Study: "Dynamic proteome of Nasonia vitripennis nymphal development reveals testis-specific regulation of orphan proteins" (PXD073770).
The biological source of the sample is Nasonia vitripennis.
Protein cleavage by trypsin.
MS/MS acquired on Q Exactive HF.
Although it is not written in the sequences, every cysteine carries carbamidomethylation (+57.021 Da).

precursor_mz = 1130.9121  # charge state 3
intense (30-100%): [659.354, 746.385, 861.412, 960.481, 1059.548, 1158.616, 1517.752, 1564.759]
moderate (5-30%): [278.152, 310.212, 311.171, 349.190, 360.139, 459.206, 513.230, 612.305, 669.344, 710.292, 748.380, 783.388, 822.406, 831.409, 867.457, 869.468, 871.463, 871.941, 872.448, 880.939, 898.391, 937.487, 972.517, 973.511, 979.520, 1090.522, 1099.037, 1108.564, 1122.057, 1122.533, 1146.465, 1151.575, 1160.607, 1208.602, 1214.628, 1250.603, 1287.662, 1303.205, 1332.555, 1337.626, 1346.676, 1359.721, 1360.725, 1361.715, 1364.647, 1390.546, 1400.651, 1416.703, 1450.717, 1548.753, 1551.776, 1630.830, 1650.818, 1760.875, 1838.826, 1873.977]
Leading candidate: TVSNEVDLGVHGEINPVITEEVVVDSPNVAMK
Conf.: 0.99
Chemical formula: C146H240N38O52S | Error: +3.5 ppm | Intensity explained: 66% | Bonds covered: 17 of 31 | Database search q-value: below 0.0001 | Organism: Nasonia vitripennis | Measured neutral mass: 3389.714 Da
Labelled peaks: 278.152 y2, 310.212 int. PVI, 311.171 int. NPV, 349.190 y3, 360.139 int. TEE, 459.206 int. TEEV, 513.230 b5-H2O, 659.354 y6, 669.344 int. PVITEE, 746.385 y7, 822.406 b16-H2O++, 831.409 b16++, 861.412 y8, 871.941 b17-H2O++, 872.448 b17-H2O++ M+1, 880.939 b17++, 937.487 b18++, 960.481 y9, 1059.548 y10, 1151.575 b11, 1158.616 y11, 1287.662 y12, 1337.626 b13, 1416.703 y13, 1450.717 b14, 1517.752 y14, 1564.759 b15, 1630.830 y15, 1760.875 b17, 1873.977 b18